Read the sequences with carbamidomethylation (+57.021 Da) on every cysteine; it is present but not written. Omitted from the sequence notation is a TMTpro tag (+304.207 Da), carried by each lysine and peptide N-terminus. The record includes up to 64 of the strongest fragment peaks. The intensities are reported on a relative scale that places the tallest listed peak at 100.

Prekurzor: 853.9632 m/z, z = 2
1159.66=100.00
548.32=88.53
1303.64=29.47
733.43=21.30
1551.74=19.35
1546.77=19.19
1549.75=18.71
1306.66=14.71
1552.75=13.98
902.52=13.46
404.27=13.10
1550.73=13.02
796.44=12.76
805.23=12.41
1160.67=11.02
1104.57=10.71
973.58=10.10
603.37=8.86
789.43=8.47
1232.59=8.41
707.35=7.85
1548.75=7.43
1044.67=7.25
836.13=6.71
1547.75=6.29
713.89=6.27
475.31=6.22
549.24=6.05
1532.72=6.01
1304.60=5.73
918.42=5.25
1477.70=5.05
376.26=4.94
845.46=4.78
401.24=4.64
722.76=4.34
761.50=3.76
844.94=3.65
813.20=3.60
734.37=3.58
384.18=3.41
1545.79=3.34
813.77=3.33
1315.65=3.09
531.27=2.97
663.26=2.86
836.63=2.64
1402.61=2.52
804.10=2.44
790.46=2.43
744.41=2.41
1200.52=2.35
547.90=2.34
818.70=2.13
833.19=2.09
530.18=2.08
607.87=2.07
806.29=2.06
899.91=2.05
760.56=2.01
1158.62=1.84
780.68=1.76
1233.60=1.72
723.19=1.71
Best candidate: VAQWLAADFPER
Reliability: 0.99
PTMs: only the fixed ones
Elemental formula: C73[13C]7H120N18[15N]2O21
Precursor mass error: +0.4 ppm
Intensity explained: 65%
Bond coverage: 10 of 11
Taxon: Streptomyces formicae
Residues the ladder does not order: P10-E11
Matched peaks: 1159.66 = b_8, 548.32 = y_4, 1303.64 = y_11, 1306.66 = b_9, 902.52 = b_5, 404.27 = b_1, 805.23 = y_7, 1160.67 = b_8 13C, 1104.57 = y_9, 973.58 = b_6, 603.37 = b_3, 789.43 = b_4, 1232.59 = y_10, 1044.67 = b_7, 475.31 = b_2, 549.24 = y_4 13C, 1532.72 = b_11, 1304.60 = y_11 13C, 918.42 = y_8, 376.26 = a_1, 401.24 = y_3, 761.50 = a_4, 844.94 = parent-H2O^2, 384.18 = y_3-NH3, 531.27 = y_4-NH3, 663.26 = y_5, 790.46 = b_4 13C, 530.18 = y_4-H2O, 806.29 = y_7 13C, 1233.60 = y_10 13C

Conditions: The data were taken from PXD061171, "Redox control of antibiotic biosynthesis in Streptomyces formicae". Species: Streptomyces formicae. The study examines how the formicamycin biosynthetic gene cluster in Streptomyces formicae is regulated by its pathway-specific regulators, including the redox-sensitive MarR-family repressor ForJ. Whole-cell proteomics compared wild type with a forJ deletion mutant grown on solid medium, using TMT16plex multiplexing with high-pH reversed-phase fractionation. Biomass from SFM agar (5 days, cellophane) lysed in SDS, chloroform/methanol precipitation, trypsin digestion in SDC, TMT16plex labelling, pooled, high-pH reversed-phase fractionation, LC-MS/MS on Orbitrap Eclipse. Recorded for this sample: material: whole-cell biomass; medium: SFM agar; time: 5 days growth. The proteins underwent trypsin digestion. Fragmentation by CID; spectra measured on Orbitrap Eclipse. Expect fragment mass errors of up to 0.5 m/z.